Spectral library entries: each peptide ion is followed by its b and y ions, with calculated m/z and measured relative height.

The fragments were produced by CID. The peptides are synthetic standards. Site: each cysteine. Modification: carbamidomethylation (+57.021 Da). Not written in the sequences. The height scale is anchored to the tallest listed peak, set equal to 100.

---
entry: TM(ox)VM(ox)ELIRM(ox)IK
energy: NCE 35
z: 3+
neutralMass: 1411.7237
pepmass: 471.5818
masses: [249.090,348.159,395.254,459.776,533.293,563.333,577.274,582.828,624.237,656.345,676.417]
heights: [7,2,4,4,14,2,1,100,7,14,1]
assignment: ["b2","b3","y6²⁺","y7²⁺","y8²⁺","y4","b9²⁺","y9²⁺","b5","y10²⁺","y5"]

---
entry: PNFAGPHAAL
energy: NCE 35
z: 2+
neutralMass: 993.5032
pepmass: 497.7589
masses: [203.139,212.103,274.176,359.171,361.174,396.693,411.235,430.208,432.212,449.233,487.230,508.288,565.309,584.283,636.346,721.342,783.415,792.379,863.416,897.458]
heights: [4,37,4,31,33,65,6,19,100,2,4,11,45,2,43,15,49,9,4,12]
assignment: ["y2","b2","y3","b3","b7²⁺","b8²⁺","y4","b4","b9²⁺","y9²⁺","b5","y5","y6","b6","y7","b7","y8","b8","b9","y9"]

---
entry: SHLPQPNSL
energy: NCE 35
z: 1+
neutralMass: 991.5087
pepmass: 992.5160
masses: [338.182,430.230,563.294,655.341,768.425,774.389,861.421]
heights: [21,75,31,100,25,2,2]
assignment: ["b3","y4","b5","y6","y7","b7","b8"]

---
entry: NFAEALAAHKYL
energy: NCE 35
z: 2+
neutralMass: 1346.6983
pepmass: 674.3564
masses: [262.119,295.165,333.156,408.242,423.260,443.761,462.198,463.230,527.277,533.235,543.801,560.319,608.809,617.335,631.356,646.320,702.393,717.357,788.394,815.477,886.515,925.453,1015.557,1053.548,1086.594,1216.611]
heights: [8,9,6,3,7,4,5,2,6,5,33,14,100,21,16,45,15,6,3,9,11,8,9,18,19,4]
assignment: ["b2","y2","b3","y7²⁺","y3","y8²⁺","b4","b9²⁺","b10²⁺","b5","y10²⁺","y4","b11²⁺","y11²⁺","y5","b6","y6","b7","b8","y7","y8","b9","y9","b10","y10","b11"]